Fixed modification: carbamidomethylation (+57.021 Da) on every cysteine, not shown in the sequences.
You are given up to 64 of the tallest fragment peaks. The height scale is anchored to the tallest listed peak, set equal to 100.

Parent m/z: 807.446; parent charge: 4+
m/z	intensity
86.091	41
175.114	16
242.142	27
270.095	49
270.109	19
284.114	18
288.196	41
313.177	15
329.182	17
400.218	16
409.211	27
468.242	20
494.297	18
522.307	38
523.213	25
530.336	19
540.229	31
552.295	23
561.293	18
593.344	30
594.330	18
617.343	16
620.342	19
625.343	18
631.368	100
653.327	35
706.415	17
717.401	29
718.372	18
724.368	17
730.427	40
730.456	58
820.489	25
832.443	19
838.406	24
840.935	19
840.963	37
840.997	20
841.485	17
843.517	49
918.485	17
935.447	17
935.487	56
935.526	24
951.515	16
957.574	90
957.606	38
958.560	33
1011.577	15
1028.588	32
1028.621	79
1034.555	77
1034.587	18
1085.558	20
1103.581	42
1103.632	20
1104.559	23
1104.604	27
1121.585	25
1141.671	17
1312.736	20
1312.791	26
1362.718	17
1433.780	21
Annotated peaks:
y1 +R	175.11
y2 +L	288.20
y4 +LE	530.34
y5 +T	631.37
y6 +V	730.46
y7 +L	843.52
y8 +N	957.57
y9 +A	1028.62
y10 +L	1141.67
y12 +GN	1312.74
y16++	840.96
b4	409.21
b5 +L	522.31
b6 +A	593.34
b7 +L	706.42
b9 +ND	935.49
b9++	468.24
b10 +V	1034.56
b11 +S	1121.59
b11++	561.29
b13 +LQ	1362.72
b14 +A	1433.78
b14++	717.40
y3-NH3	400.22
y9-NH3	1011.58
y16-NH3++	832.44
b9-NH3	918.49
b11-H2O	1103.58
b11-NH3	1104.56
b11-H2O++	552.30
Match: SLAHLALNDVSLQALPGDVGNLANLVTLELR - confident, 99%
PTMs: none | Theoretical neutral mass: 3225.7721 Da | Explained intensity: 56% | Source protein: Protein scribble homolog (SCRIB, Q14160) | Protein positions: 129-159 | Protein's organism: Homo sapiens | Measured neutral mass: 3225.755 Da | Order not fixed by the main ion series: S1-H4, N8-D9, L12-Q13, P16-V19, G20-N21, L28-E29

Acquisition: Material from Homo sapiens was analysed. Sample conditions: strain: induced pluripotent stem cell line 606A1, passage 46; material: cell lysate. Proteolytic enzyme: trypsin. The spectra were recorded on TripleTOF 5600.